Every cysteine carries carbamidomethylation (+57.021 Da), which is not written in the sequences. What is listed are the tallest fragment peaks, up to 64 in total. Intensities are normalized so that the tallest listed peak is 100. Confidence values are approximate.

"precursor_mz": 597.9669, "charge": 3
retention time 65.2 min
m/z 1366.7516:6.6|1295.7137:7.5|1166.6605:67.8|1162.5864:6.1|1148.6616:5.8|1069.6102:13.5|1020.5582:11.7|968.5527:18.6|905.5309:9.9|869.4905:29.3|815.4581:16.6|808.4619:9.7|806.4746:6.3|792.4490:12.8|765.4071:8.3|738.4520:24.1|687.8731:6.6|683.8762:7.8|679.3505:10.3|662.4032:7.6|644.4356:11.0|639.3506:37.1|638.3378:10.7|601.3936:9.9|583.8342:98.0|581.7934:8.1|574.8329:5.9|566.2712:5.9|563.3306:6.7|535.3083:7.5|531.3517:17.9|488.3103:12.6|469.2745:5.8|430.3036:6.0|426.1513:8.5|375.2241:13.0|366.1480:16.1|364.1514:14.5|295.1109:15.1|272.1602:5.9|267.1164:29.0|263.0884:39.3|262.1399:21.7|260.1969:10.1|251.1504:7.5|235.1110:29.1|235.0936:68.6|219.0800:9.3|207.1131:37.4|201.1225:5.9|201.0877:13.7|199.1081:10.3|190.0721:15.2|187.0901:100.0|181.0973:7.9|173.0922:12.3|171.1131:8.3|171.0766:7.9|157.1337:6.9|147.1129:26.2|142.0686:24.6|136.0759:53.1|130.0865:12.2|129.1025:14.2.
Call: MMYAEPTVMHLLLDK (0.99)
Modified residues: none; Molecular formula: C80H130N18O22S3; Explained intensity: 72%; Source protein: Uroporphyrinogen decarboxylase (hemE, Q7N960); Species: Photorhabdus laumondii
Ion assignments:
m/z 1366.7516:6.6 "y12"|1295.7137:7.5 "y11"|1166.6605:67.8 "y10"|1162.5864:6.1 "n/a"|1148.6616:5.8 "y10-18"|1069.6102:13.5 "y9"|1020.5582:11.7 "n/a"|968.5527:18.6 "y8"|905.5309:9.9 "n/a"|869.4905:29.3 "y7"|815.4581:16.6 "n/a"|808.4619:9.7 "n/a"|806.4746:6.3 "n/a"|792.4490:12.8 "n/a"|765.4071:8.3 "y13^2"|738.4520:24.1 "y6"|687.8731:6.6 "n/a"|683.8762:7.8 "y12^2"|679.3505:10.3 "internal PTVMHL"|662.4032:7.6 "n/a"|644.4356:11.0 "n/a"|639.3506:37.1 "y11-18^2"|638.3378:10.7 "n/a"|601.3936:9.9 "y5"|583.8342:98.0 "y10^2"|581.7934:8.1 "n/a"|574.8329:5.9 "y10-18^2"|566.2712:5.9 "internal PTVMH"|563.3306:6.7 "n/a"|535.3083:7.5 "y9^2"|531.3517:17.9 "n/a"|488.3103:12.6 "y4"|469.2745:5.8 "n/a"|430.3036:6.0 "n/a"|426.1513:8.5 "b3"|375.2241:13.0 "y3"|366.1480:16.1 "internal MYA"|364.1514:14.5 "internal YAE"|295.1109:15.1 "internal MY"|272.1602:5.9 "n/a"|267.1164:29.0 "internal MY-28"|263.0884:39.3 "b2"|262.1399:21.7 "y2"|260.1969:10.1 "n/a"|251.1504:7.5 "internal HL"|235.1110:29.1 "internal YA"|235.0936:68.6 "a2"|219.0800:9.3 "n/a"|207.1131:37.4 "internal YA-28"|201.1225:5.9 "internal TV"|201.0877:13.7 "internal AE"|199.1081:10.3 "internal PT"|190.0721:15.2 "n/a"|187.0901:100.0 "n/a"|181.0973:7.9 "internal PT-18"|173.0922:12.3 "internal AE-28"|171.1131:8.3 "internal PT-28"|171.0766:7.9 "n/a"|157.1337:6.9 "n/a"|147.1129:26.2 "y1"|142.0686:24.6 "n/a"|136.0759:53.1 "imm(Y)"|130.0865:12.2 "y1-17"|129.1025:14.2 "y1-18".

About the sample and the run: Source species: Photorhabdus laumondii. Peptides were produced with trypsin as the protease. Instrument: Q Exactive.